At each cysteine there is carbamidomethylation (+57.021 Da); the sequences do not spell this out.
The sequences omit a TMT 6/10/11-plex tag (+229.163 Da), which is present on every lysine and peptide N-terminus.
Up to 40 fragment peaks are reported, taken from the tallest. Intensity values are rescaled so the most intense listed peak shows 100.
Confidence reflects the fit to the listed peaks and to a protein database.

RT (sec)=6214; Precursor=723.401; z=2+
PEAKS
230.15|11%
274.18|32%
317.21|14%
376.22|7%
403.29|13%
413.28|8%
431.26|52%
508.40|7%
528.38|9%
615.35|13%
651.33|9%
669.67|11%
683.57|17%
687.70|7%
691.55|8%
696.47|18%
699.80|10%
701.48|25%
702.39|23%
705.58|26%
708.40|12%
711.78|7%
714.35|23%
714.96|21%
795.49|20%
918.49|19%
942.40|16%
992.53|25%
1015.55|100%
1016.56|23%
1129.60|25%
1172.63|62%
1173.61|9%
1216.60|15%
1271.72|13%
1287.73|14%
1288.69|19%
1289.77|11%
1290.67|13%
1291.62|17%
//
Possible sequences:
#1 SNPPVAFTEVR (0.99)
Modifications: only the fixed ones; Monoisotopic mass: 1444.7877 Da; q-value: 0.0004; Protein match: Protein phosphatase 1 regulatory subunit 3F (Ppp1r3f, Q9JIG4); Observed mass: 1444.787 Da; Order not shown by the fragments: P4-A6, T8-E9
Assigned peaks: 1015.55 -> y9, 1172.63 -> b9, 431.26 -> b2, 274.18 -> y2, 1129.60 -> y10, 714.35 -> parent-H2O^2, 1016.56 -> y9 iso1, 795.49 -> b6, 918.49 -> y8, 696.47 -> a5, 942.40 -> b7, 317.21 -> b1, 403.29 -> a2 or y3, 1271.72 -> b10, 528.38 -> b3, 1173.61 -> b9 iso1, 651.33 -> y5, 413.28 -> b2-H2O, 508.40 -> y9^2

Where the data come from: This sample is of Mus musculus origin. The sample was digested using trypsin. Fragmentation: CID; instrument: Orbitrap Fusion Lumos. Fragment masses are of low resolution, good to about 0.5 m/z.